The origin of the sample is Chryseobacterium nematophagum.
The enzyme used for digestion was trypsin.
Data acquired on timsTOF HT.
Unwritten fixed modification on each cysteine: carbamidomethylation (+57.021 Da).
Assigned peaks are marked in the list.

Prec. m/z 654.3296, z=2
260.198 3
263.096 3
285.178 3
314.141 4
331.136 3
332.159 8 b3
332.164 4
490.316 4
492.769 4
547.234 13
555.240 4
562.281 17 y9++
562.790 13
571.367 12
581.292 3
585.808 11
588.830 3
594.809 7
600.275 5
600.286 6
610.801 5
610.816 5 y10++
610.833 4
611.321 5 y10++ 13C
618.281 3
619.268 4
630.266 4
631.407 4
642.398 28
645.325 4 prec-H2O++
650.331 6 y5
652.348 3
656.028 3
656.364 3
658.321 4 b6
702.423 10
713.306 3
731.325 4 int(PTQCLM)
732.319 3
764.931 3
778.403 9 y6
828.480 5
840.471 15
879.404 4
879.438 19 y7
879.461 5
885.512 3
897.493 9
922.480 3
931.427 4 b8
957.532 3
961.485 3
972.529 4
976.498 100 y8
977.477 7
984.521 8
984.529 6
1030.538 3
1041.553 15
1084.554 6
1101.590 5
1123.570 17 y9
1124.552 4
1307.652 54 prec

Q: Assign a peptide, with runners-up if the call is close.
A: SPFPTQCLMVK - 0.99

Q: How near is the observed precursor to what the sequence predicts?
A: A theoretical m/z of 654.3280 puts the error at +2.5 ppm.

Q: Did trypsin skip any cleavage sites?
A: None were missed.

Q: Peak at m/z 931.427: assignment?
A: The peak at m/z 931.427 comes from b8, that is, the first 8 residues (SPFPTQCL), charge 1+.